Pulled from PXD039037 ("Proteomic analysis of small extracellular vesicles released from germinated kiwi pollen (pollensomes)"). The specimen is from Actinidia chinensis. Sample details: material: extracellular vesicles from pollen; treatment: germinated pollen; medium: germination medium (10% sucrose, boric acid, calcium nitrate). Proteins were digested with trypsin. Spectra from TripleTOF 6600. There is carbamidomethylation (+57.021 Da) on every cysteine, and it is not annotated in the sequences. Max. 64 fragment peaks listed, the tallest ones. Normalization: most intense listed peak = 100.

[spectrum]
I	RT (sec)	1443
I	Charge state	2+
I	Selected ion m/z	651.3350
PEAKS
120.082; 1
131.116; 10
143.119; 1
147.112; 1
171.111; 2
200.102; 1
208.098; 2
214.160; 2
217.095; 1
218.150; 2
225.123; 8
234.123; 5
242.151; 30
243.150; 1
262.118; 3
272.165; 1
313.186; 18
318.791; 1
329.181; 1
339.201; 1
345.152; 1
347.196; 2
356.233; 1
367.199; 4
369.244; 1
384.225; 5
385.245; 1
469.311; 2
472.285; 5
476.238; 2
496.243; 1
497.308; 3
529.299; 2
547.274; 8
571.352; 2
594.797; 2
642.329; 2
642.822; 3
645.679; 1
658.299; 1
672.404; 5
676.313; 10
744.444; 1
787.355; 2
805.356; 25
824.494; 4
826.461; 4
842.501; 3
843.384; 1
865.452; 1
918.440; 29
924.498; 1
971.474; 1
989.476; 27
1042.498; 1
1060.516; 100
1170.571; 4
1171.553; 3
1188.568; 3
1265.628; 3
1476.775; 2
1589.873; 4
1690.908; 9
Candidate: LQAALEEAEEAK (prob. 0.99)
Molecular formula: C55H92N14O22
Monoisotopic mass: 1300.6511 Da
Precursor mass error: +3.4 ppm
Share of listed intensity explained: 77%
Neutral mass: 1300.655 Da
Order taken from the database: none
Identified fragments: 1060.52 = y10, 242.15 = b2, 918.44 = y8, 989.48 = y9, 805.36 = y7, 313.19 = b3, 676.31 = y6, 225.12 = b2-NH3, 547.27 = y5, 384.23 = b4, 1170.57 = y11-H2O, 367.20 = b4-NH3, 642.82 = precursor-NH3²⁺, 1188.57 = y11, 497.31 = b5, 1171.55 = y11-NH3, 218.15 = y2, 594.80 = y11²⁺, 476.24 = y4, 787.36 = y7-H2O, 469.31 = a5, 347.20 = y3, 642.33 = precursor-H2O²⁺, 147.11 = y1, 329.18 = y3-H2O, 200.10 = int. QA, 971.47 = y9-H2O, 1042.50 = y10-H2O, 658.30 = y6-H2O